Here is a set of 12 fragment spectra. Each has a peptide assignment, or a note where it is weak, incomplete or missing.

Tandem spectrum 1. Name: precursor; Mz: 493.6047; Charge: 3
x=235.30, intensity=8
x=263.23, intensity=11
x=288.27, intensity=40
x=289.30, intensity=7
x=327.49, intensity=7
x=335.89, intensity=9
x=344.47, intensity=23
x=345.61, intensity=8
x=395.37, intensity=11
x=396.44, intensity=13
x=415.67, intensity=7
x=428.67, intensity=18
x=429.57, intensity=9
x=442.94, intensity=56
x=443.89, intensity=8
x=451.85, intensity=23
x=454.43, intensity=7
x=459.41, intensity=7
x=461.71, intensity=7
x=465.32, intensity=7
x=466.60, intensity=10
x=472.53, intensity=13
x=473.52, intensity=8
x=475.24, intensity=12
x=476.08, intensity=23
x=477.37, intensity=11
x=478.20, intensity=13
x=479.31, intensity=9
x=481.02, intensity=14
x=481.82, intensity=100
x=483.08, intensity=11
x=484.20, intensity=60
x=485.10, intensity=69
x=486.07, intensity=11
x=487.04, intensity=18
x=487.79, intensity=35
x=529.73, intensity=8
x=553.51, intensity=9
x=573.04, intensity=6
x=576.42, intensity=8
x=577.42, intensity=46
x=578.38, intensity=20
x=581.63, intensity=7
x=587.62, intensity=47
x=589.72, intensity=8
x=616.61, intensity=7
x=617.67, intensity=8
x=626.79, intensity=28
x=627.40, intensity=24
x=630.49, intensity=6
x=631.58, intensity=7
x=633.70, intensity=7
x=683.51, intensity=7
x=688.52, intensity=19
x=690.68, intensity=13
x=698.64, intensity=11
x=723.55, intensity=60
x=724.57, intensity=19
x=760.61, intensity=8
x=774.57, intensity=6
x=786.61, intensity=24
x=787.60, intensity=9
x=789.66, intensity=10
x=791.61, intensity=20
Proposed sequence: RILM[Oxidation]SATLSSDLR
Estimated probability: 35%
Other candidates: other (65%)
Peak assignments:
b8-H2O 2+: 442.94
b11-H2O 2+: 587.62
y5: 577.42
y2: 288.27
precursor-H2O 3+: 487.79
b8 2+: 451.85
y5 M+1: 578.38
y7: 791.61
b6: 688.52
y7 2+: 396.44
y6: 690.68
y9 2+: 475.24
b7 2+: 395.37
b7: 789.66

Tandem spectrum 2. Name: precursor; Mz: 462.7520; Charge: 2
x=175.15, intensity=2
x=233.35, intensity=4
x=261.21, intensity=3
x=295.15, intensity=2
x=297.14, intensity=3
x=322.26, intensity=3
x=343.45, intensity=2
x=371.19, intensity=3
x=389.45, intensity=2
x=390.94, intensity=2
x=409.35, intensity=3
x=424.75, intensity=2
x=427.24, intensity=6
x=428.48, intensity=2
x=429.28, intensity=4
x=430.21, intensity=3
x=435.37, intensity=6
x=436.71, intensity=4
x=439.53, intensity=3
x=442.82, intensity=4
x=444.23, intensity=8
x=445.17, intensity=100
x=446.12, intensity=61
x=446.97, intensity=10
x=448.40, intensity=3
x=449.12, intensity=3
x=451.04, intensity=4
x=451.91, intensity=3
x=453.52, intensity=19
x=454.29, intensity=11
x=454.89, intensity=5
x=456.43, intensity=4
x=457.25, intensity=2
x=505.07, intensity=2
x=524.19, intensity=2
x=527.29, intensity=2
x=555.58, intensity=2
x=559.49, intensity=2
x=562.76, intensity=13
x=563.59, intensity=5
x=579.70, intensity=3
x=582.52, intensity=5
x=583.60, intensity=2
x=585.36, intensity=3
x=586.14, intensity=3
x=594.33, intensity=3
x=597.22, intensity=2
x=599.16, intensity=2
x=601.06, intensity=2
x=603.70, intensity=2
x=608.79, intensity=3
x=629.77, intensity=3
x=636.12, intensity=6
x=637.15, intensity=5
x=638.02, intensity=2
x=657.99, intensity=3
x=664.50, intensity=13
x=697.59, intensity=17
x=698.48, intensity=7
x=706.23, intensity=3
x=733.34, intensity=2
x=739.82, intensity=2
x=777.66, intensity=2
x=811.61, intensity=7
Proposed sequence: LNDFFLR
Estimated probability: 80%
Other candidates: AFVREFR (5%); other (15%)
More than one peptide fits the precursor and some of the fragments.
Peak assignments, taking the likeliest candidate:
precursor-H2O 2+: 453.52
y5: 697.59
y5 M+1: 698.48
y6: 811.61
y3: 435.37
y4: 582.52
b3: 343.45
y4 M+1: 583.60

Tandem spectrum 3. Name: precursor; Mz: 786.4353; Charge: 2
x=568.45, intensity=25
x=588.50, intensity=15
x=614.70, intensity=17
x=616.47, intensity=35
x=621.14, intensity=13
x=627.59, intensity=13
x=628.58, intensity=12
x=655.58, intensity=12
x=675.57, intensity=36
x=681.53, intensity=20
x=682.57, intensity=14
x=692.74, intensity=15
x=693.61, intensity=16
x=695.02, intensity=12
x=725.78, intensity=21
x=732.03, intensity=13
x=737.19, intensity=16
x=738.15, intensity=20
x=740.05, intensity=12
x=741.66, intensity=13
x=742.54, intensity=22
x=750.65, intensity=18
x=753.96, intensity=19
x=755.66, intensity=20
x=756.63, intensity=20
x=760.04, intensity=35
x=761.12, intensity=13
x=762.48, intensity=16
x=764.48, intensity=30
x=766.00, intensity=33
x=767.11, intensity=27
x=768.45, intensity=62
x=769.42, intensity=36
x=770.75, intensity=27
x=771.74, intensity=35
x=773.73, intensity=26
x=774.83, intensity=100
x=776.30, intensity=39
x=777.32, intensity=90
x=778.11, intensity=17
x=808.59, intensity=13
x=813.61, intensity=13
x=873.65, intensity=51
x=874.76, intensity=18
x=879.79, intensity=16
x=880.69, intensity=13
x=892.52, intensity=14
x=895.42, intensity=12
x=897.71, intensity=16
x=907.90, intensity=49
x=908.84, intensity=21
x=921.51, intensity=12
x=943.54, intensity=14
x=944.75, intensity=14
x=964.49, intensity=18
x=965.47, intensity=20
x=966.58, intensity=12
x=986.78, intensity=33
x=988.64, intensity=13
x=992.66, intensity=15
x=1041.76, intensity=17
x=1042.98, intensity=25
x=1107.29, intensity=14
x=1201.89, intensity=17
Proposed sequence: not identified

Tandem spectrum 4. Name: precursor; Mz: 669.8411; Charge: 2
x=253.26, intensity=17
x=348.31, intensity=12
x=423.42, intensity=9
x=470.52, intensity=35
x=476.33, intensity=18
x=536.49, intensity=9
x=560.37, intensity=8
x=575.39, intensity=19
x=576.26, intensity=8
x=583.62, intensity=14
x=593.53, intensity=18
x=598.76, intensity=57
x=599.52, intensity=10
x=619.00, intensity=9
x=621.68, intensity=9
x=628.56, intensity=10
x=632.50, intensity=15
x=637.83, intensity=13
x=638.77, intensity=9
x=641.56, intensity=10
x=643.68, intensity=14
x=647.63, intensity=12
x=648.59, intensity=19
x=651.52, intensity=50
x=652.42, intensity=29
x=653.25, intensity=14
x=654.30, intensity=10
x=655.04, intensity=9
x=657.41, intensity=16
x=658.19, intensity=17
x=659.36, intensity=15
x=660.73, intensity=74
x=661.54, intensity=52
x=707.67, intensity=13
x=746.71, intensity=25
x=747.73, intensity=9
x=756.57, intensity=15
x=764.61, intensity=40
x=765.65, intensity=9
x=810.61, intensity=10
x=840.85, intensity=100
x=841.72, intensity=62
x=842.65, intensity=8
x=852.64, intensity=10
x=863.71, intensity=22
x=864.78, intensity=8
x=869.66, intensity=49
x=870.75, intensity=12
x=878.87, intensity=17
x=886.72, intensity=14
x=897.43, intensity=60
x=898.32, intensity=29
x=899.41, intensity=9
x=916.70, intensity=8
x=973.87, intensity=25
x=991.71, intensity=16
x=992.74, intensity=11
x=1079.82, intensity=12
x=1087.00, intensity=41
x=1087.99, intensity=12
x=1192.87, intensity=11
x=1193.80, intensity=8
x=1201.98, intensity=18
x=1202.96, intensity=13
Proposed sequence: M[Oxidation]AENLIDLTFR
Estimated probability: 70%
Other candidates: other (30%)
Peak assignments:
precursor-H2O 2+: 660.73
y5: 651.52
y6: 764.61
b5: 575.39
y8: 991.71
b3: 348.31
y8 M+1: 992.74
y3: 423.42
y6 M+1: 765.65
y4: 536.49
b5 M+1: 576.26
b8: 916.70

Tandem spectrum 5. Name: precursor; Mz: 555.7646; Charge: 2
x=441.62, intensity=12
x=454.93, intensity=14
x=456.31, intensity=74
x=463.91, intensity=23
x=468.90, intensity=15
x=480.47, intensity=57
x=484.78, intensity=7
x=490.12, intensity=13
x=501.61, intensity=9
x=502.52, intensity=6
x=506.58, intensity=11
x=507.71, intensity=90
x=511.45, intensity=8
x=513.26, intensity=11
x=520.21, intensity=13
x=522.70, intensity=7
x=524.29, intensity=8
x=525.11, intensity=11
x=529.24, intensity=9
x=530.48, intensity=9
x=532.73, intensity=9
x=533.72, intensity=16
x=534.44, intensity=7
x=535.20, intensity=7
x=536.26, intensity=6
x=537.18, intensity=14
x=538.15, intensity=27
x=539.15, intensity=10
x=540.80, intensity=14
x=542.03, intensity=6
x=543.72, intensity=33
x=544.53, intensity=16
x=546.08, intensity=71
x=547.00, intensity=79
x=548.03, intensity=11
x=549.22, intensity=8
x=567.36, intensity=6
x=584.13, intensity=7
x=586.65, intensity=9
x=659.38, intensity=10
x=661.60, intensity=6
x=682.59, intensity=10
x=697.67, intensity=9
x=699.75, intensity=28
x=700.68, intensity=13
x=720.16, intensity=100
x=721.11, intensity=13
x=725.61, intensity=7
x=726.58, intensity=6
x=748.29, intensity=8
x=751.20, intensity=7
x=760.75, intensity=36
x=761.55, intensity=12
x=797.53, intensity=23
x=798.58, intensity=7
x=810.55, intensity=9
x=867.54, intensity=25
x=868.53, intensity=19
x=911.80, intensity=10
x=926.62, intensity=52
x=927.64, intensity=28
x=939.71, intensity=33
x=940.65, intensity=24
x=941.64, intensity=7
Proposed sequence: AIEDDWHPK
Estimated probability: 75%
Other candidates: other (25%)
Peak assignments:
precursor-H2O 2+: 547.00
y7: 926.62
y7 M+1: 927.64
b7: 867.54
y7 2+: 463.91
y6: 797.53
y5: 682.59
y6 M+1: 798.58
y4: 567.36

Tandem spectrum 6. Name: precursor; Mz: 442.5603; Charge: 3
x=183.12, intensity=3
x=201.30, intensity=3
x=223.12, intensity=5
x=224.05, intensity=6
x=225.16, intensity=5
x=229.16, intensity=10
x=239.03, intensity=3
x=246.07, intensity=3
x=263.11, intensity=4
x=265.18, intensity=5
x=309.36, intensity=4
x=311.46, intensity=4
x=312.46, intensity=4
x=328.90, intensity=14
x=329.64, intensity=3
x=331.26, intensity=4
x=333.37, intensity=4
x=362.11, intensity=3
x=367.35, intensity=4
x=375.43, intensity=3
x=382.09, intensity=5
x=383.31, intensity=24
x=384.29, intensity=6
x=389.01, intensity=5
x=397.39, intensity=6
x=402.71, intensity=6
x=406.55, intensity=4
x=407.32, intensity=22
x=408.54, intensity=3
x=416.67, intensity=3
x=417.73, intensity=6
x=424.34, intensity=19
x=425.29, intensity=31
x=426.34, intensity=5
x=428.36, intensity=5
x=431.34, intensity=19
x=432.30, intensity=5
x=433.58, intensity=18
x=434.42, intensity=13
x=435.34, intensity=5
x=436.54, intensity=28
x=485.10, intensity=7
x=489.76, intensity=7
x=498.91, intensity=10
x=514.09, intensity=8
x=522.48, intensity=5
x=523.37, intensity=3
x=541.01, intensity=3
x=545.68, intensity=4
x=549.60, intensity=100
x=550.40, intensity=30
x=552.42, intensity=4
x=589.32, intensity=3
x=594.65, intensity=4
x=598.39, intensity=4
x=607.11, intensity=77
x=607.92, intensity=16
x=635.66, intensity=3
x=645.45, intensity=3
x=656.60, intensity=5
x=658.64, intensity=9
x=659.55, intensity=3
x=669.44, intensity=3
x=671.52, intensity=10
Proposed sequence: LDAGHYFFSLR
Estimated probability: 90%
Share of listed intensity explained: 35% | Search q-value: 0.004
Peak assignments:
y9 2+: 549.60
y10 2+: 607.11
precursor-H2O 3+: 436.54
b2: 229.16
y8 2+: 514.09
y5: 669.44

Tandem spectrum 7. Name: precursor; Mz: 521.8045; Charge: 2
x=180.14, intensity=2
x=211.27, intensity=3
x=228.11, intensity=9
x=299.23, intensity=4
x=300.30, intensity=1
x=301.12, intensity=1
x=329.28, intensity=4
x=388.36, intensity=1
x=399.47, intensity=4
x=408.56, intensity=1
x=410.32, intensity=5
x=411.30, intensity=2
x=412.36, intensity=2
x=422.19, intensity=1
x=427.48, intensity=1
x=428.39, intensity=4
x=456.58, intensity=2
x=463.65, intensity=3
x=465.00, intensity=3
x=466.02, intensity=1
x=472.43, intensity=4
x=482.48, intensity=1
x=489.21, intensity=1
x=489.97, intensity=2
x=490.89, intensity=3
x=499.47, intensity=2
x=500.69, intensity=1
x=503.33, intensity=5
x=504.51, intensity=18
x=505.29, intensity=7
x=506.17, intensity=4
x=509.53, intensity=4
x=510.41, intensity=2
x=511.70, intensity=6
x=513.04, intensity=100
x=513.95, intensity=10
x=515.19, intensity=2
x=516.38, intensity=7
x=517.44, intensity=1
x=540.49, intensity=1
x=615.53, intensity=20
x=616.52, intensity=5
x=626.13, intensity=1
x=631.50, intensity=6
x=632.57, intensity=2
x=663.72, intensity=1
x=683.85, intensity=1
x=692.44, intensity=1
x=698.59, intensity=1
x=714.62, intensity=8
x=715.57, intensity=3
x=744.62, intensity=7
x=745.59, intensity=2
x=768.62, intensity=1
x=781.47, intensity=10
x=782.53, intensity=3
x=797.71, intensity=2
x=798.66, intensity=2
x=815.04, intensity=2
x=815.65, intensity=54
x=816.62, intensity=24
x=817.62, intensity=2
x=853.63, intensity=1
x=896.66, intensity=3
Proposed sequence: RAALQDLGAK
Estimated probability: 70%
Other candidates: other (30%)
Peak assignments:
precursor-H2O 2+: 513.04
y8: 815.65
y8 M+1: 816.62
b2: 228.11
y7: 744.62
y6: 631.50
y5: 503.33
b3: 299.23
b2-NH3: 211.27
b9: 896.66
y7 M+1: 745.59
y6 M+1: 632.57
b4: 412.36
y8-NH3: 798.66

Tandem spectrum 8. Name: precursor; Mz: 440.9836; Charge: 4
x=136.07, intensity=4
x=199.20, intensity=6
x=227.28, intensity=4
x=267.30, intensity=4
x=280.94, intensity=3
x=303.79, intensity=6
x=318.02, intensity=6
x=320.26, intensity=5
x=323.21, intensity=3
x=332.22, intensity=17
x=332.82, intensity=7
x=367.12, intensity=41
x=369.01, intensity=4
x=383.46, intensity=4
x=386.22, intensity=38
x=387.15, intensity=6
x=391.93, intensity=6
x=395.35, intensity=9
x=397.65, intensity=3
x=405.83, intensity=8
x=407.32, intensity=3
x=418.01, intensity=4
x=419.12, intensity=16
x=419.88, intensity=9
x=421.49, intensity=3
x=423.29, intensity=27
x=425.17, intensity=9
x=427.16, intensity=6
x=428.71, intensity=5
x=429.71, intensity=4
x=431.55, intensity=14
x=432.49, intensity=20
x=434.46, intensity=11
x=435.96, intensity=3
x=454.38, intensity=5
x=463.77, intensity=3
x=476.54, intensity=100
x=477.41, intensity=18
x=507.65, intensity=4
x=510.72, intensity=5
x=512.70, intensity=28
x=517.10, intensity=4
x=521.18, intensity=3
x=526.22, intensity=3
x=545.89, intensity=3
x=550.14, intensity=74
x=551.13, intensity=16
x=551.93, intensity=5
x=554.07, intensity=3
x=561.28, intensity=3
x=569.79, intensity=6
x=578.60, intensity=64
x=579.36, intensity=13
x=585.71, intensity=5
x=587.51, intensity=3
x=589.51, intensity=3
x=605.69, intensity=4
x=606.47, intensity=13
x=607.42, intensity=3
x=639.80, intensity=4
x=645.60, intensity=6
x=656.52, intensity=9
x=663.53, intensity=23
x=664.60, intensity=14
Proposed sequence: none found

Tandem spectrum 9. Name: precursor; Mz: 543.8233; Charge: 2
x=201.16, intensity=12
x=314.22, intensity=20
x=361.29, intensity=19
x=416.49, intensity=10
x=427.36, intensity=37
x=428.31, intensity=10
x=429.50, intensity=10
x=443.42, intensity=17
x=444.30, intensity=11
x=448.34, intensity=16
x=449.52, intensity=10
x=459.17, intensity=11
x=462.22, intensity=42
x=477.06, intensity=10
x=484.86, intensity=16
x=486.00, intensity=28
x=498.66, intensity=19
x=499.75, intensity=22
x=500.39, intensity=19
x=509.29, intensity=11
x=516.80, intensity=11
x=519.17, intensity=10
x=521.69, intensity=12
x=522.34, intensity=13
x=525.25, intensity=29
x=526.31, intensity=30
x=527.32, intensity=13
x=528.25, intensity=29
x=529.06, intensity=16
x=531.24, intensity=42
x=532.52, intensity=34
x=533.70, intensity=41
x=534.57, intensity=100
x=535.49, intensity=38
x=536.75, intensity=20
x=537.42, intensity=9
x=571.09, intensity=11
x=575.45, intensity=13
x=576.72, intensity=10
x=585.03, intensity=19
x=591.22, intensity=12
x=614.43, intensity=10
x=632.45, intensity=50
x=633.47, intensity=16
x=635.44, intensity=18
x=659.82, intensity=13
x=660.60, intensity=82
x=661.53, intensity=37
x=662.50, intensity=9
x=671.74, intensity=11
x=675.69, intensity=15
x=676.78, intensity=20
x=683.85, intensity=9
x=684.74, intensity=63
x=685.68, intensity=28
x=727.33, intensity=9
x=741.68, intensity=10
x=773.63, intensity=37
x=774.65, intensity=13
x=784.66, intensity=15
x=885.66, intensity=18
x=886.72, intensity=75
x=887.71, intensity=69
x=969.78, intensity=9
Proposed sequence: SILLPELSSK
Estimated probability: 40%
Other candidates: other (60%)
Peak assignments:
precursor-H2O 2+: 534.57
y6: 660.60
y8: 886.72
y6 M+1: 661.53
y7: 773.63
b4: 427.36
b3: 314.22
b6-H2O: 635.44
y7 M+1: 774.65
b2: 201.16
b4 M+1: 428.31

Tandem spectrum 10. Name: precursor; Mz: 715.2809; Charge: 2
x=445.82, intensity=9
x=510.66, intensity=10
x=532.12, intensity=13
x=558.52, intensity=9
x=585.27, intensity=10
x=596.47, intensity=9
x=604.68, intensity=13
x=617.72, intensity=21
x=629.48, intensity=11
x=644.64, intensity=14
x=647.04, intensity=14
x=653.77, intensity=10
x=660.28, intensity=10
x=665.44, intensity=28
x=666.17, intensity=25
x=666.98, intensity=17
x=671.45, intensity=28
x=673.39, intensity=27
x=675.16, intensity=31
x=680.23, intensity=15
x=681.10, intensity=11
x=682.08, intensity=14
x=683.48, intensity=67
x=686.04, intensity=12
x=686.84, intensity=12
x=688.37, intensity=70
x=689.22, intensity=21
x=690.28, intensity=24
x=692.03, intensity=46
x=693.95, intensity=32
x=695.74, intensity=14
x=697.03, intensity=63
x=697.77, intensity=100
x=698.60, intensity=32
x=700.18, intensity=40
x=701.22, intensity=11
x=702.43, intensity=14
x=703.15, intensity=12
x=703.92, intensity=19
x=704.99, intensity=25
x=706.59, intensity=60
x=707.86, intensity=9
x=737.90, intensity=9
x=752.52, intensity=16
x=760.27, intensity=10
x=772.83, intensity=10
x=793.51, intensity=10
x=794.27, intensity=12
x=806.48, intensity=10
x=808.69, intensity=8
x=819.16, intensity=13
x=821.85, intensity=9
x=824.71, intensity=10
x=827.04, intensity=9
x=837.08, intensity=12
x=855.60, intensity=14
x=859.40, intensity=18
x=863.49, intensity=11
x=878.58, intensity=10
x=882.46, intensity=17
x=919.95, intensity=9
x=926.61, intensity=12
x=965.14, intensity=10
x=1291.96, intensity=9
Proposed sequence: unidentified

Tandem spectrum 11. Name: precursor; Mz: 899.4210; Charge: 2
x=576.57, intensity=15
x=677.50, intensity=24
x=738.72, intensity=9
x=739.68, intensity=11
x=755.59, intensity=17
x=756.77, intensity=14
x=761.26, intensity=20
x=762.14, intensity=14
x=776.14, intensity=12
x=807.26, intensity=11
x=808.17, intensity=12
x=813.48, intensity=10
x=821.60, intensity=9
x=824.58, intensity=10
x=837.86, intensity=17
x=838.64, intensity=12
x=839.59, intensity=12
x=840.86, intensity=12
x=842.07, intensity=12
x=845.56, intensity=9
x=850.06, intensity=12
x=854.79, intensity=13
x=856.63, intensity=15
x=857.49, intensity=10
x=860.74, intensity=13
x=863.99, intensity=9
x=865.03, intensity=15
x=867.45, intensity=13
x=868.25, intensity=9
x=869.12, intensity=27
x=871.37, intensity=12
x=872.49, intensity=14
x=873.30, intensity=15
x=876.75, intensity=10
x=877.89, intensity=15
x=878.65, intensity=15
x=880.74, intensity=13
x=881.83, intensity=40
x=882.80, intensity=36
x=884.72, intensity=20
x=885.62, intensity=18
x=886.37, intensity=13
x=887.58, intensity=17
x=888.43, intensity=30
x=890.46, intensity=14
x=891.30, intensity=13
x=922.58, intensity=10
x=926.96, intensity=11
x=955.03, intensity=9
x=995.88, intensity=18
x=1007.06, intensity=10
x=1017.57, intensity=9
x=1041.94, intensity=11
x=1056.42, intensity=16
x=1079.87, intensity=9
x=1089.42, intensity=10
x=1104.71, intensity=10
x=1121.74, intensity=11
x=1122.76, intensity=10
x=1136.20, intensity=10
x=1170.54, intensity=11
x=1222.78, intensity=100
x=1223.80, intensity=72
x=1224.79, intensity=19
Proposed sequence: no peptide assigned

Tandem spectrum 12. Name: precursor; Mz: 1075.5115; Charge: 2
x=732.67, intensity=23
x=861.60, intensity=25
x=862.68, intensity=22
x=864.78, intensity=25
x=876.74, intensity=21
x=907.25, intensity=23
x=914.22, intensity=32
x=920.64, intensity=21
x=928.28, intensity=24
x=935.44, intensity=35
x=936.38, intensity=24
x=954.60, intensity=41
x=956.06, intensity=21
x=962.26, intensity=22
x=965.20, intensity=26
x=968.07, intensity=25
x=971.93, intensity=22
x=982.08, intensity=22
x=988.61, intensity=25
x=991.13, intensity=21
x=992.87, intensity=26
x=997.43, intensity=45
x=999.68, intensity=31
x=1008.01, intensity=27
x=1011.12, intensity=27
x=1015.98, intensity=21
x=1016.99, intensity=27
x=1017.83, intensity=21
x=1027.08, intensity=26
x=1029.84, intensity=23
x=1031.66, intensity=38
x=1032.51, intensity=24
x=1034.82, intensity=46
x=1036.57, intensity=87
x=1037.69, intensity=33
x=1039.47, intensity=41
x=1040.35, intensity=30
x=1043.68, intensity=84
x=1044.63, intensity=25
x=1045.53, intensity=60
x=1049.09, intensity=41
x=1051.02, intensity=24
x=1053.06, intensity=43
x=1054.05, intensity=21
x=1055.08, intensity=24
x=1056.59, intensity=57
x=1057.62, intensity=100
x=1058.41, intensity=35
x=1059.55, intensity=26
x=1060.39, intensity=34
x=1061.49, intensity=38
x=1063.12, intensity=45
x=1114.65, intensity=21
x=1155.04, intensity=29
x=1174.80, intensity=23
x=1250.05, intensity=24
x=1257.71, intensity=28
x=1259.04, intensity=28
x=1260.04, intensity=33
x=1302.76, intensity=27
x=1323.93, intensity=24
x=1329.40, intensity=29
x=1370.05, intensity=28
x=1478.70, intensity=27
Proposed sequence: unassigned

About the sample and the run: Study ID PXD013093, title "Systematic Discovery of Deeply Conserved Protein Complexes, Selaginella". Material from Selaginella moellendorffii was analysed. The protease used was trypsin. Acquisition instrument: Orbitrap Fusion Lumos. Fragment tolerance: 0.5 m/z.